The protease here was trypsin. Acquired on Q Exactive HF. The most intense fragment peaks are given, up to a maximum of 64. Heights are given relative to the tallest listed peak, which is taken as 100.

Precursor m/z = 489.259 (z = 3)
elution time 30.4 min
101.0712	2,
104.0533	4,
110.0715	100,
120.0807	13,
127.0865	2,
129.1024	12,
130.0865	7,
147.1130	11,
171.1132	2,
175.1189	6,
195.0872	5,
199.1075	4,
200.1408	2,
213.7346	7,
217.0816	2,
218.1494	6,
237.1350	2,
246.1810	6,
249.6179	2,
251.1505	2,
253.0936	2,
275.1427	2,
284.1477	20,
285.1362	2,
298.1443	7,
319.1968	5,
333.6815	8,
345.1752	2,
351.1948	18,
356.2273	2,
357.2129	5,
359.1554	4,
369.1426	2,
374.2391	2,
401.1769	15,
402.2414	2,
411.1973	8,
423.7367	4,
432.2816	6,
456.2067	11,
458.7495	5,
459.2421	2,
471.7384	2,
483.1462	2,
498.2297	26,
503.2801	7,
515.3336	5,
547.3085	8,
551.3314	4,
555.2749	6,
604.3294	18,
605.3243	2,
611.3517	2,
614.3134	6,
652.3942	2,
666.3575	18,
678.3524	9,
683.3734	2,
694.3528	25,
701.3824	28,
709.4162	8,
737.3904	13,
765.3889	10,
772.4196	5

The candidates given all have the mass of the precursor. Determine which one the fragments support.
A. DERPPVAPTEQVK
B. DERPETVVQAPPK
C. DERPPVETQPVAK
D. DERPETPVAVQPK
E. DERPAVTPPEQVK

A.

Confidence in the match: 0.99
Peak labels: 101.0712 = imm(Q), 129.1024 = y1-H2O, 130.0865 = y1-NH3, 147.1130 = y1, 217.0816 = a2, 246.1810 = y2, 249.6179 = b4++, 298.1443 = b5++, 351.1948 = y6++, 356.2273 = y3-H2O, 357.2129 = y3-NH3, 359.1554 = TEQ internal, 374.2391 = y3, 401.1769 = b3, 456.2067 = PTEQ internal, 498.2297 = b4, 503.2801 = y4, 555.2749 = PTEQV internal, 604.3294 = y5, 611.3517 = y11++, 666.3575 = a6, 683.3734 = y6-H2O, 694.3528 = b6, 701.3824 = y6, 737.3904 = a7, 765.3889 = b7, 772.4196 = y7